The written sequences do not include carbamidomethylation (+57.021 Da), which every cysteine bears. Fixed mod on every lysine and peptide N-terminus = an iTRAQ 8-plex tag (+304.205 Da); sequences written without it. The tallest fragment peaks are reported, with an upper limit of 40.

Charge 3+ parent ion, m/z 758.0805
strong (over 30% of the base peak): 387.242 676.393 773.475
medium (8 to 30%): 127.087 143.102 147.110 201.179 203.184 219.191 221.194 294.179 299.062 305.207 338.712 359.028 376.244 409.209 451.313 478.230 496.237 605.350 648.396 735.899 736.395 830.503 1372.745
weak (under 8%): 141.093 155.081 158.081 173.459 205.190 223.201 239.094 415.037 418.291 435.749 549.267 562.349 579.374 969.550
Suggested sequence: ATQAPPVDSAAEGPPQK (99%)
Mods: only the fixed ones; Molecular formula: C85[13C]14H162N26[15N]2O32; Calculated mass: 2271.2320 Da; Mass error: -5.4 ppm; Bond coverage: 9 of 16; Protein: Heat shock protein beta-3 (HSPB3, A0A8D1IH08); Location: 50-66; Protein's organism: Sus scrofa; Neutral mass: 2271.220 Da; Residues the ladder does not order: T2-Q3, P5-V7, D8-E12
Annotation:
451.313 y1
579.374 y2
338.712 y3++
773.475 y4
387.242 y4++
830.503 y5
376.244 b1
605.350 b3
676.393 b4
969.550 b7
562.349 y2-NH3
648.396 a4
127.087 internal GP-CO
155.081 internal GP
294.179 internal PPV
496.237 internal PPVDS
305.207 cleaved tag

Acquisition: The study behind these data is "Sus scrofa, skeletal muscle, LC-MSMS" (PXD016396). Sample species: Sus scrofa domesticus. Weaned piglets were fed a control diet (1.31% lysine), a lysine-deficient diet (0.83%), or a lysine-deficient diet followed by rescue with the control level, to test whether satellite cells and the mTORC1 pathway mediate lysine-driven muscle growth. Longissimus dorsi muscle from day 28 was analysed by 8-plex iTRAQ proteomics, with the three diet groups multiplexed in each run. Recorded for this sample: run type: fraction series; strain: Duroc x Landrace x Large White crossbred; material: longissimus dorsi skeletal muscle; multiplexed diets: control (1.31% lysine), lysine deficiency (0.83% lysine), lysine rescue, pooled reference; fraction: 8. Cleaved with trypsin. Acquisition details: instrument Orbitrap Fusion, fragmentation HCD.